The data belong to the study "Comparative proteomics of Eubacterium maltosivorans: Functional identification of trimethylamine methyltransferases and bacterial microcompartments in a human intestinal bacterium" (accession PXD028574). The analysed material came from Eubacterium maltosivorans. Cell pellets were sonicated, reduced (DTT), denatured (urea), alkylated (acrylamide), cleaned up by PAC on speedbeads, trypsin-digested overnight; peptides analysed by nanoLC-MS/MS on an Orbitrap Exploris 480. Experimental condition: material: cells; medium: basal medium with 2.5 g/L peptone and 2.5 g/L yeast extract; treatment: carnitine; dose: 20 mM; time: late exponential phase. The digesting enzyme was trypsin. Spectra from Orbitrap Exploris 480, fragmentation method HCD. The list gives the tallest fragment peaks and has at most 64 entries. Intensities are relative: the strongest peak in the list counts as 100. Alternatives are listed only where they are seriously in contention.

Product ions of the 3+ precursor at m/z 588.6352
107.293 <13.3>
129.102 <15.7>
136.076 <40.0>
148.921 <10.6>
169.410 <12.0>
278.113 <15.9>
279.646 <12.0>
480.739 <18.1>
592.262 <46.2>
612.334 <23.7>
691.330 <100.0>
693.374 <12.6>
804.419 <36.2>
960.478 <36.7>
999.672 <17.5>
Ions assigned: 136.08 -> imm Y, 278.11 -> int(YN), 480.74 -> b9²⁺, 592.26 -> y4, 612.33 -> b6, 691.33 -> y5, 804.42 -> y6, 960.48 -> b9
First choice: KTGEPVYNAIVWQCR
Confidence in the match: fairly high
Modified residues: none
Molecular formula: C79H122N22O22S
Theoretical neutral mass: 1762.8825 Da
Precursor mass error: +0.7 ppm
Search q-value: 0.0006
Protein: Glycerol kinase (glpK, A0A4P9C9B7)
Protein positions: 92-106
Precursor neutral mass: 1762.884 Da
Residues whose order the peaks leave open: K1-V6, Y7-A9, W12-R15